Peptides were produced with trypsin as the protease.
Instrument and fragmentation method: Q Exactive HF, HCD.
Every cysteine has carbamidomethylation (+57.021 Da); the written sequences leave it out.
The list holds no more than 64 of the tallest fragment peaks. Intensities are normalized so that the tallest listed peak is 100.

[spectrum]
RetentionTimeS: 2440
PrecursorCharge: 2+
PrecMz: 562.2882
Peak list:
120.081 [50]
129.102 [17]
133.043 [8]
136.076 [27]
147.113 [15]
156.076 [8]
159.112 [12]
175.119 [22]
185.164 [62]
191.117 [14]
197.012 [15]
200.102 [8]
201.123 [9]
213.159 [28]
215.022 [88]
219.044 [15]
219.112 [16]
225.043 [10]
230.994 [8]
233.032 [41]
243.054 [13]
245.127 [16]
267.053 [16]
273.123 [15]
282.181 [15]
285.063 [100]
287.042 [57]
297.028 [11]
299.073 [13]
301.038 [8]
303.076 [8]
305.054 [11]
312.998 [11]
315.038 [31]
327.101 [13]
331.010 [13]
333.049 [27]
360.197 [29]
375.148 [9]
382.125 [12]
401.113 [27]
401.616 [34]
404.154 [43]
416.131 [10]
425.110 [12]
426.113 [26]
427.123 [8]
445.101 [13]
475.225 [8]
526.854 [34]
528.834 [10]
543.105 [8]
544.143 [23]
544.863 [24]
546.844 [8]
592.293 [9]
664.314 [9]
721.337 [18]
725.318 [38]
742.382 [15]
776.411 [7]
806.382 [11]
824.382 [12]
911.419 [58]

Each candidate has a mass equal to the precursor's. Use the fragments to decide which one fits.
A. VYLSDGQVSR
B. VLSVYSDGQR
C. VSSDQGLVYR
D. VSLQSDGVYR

Answer B: VLSVYSDGQR. The counts of b and y ions that match are 1 for A, 7 for B, 1 for C and 2 for D.

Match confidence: very strong, 99%
Peak assignments: 175.119 [y1] | 360.197 [y3] | 475.225 [y4] | 725.318 [y6] | 824.382 [y7] | 911.419 [y8] | 213.159 [b2] | 806.382 [y7-H2O] | 282.181 [b3-H2O] | 185.164 [a2] | 136.076 [imm(Y)]